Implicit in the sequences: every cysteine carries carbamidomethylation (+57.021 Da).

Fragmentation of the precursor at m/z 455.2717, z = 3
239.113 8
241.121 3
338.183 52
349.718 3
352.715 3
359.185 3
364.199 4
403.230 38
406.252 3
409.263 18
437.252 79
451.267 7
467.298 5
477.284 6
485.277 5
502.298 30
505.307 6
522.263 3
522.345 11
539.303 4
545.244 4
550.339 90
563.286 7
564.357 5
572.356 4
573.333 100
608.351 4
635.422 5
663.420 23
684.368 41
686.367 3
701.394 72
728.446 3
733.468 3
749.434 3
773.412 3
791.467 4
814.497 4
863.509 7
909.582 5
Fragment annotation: 403.23 [y3]; 502.30 [y4]; 573.33 [y5]; 701.39 [y6]; 239.11 [b2]; 338.18 [b3]; 437.25 [b4]; 550.34 [b5]; 663.42 [b6]; 791.47 [b7]; 485.28 [y4-NH3]; 684.37 [y6-NH3]; 505.31 [y9-NH3^2+]; 635.42 [a6]
Match: THVVIIQAVLDR [secure, 99%]
Modifications: none | Elemental formula: C61H106N18O17 | Monoisotopic mass: 1362.7983 Da | Mass error: -3.7 ppm | Explained intensity: 81% | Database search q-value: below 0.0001

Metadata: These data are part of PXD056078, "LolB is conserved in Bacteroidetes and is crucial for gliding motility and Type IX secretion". The analysed material came from Flavobacterium johnsoniae. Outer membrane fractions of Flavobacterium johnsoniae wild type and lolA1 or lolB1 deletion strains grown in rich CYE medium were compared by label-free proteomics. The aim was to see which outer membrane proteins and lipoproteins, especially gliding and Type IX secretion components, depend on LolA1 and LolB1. Enzyme used for proteolysis: trypsin. Spectrometer: timsTOF Pro.